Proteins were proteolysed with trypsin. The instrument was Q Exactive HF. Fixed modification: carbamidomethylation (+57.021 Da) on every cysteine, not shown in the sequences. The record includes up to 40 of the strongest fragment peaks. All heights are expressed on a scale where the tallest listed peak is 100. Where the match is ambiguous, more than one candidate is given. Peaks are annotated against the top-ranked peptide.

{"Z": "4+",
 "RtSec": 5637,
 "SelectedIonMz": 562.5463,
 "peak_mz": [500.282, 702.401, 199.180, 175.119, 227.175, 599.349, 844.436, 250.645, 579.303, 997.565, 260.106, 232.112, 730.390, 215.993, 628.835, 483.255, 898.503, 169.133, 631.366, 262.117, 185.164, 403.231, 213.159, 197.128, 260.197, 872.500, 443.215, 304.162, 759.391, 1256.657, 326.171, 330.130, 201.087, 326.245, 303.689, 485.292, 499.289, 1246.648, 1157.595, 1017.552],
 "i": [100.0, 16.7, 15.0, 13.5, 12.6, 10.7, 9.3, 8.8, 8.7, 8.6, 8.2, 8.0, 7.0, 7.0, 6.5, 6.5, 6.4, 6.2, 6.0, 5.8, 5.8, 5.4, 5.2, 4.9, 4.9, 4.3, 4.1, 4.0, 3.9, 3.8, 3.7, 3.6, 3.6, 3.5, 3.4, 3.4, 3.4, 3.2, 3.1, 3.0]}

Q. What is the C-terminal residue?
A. Arginine, i.e. R.

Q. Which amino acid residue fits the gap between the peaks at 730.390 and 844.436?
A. Here the gap is 114.046, a match for asparagine (N) with its residue mass of 114.043.

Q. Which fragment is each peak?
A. int VP-CO 169.133; y1 175.119; int LV-CO 185.164; int VP 197.128; int LL-CO 199.180; int LV 213.159; int LL 227.175; int VC-CO 232.112; b4++ 250.645; int VC 260.106; int FN 262.117; y2 304.162; int PVE 326.171; int LLV 326.245; y3 403.231; b4-NH3 483.255; b9++ 499.289; b4 500.282; b10++ 579.303; y5 599.349; b11++ 628.835; y6 730.390; b13++ 759.391; y7 844.436; b8 898.503; b9 997.565; b10 1157.595; b11 1256.657

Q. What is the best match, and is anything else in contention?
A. {"KNEKGDLLVCVFNMVPVER": 0.99}